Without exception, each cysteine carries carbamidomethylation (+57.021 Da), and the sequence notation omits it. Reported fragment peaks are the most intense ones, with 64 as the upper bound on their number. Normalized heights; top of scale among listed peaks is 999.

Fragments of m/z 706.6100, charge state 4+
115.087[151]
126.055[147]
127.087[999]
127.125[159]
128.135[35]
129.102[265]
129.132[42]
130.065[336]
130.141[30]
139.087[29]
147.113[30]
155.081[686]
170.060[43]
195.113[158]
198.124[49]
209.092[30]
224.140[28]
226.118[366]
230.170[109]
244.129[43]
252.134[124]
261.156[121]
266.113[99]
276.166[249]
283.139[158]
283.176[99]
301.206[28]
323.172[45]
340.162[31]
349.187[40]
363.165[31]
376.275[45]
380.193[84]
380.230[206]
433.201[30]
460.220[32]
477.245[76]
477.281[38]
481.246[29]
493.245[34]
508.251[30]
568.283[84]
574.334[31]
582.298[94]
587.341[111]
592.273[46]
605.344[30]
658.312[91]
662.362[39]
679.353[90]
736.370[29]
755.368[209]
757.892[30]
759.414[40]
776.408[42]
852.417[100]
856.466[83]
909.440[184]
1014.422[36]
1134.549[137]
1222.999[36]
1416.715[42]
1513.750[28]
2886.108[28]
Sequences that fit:
1) GPPPQGGN(deam)KPQGPPPPGKPQGPPPQGDNK (50%)
2) GPPPQGGNKPQ(deam)GPPPPGKPQGPPPQGDNK (30%)
3) GPPPQ(deam)GGNKPQGPPPPGKPQGPPPQGDNK (15%)
The site of the modification is ambiguous.
Protein: Basic salivary proline-rich protein 2 (PRB2, P02812)
Assignments for the first candidate: 147.113 [y1], 261.156 [y2], 433.201 [y4], 658.312 [y6], 755.368 [y7], 852.417 [y8], 909.440 [y9], 1134.549 [y11], 1416.715 [y14], 155.081 [b2], 252.134 [b3], 349.187 [b4], 477.245 [b5], 129.102 [y1-H2O], 244.129 [y2-NH3], 460.220 [b5-NH3], 127.087 [a2], 224.140 [a3], 195.113 [internal-PP], 198.124 [internal-PQ-CO], 226.118 [internal-PQ], 283.139 [internal-PQG], 283.176 [internal-PGK], 323.172 [internal-PPQ], 340.162 [internal-PQGG], 380.193 [internal-PPQG], 380.230 [internal-PPGK], 477.281 [internal-PPPGK], 574.334 [internal-PPPPGK], 592.273 [internal-PPPQGD]

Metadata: In terms of species, the sample is from Homo sapiens. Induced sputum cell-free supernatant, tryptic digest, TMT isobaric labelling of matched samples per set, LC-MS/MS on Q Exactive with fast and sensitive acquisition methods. The data were collected using HCD fragmentation.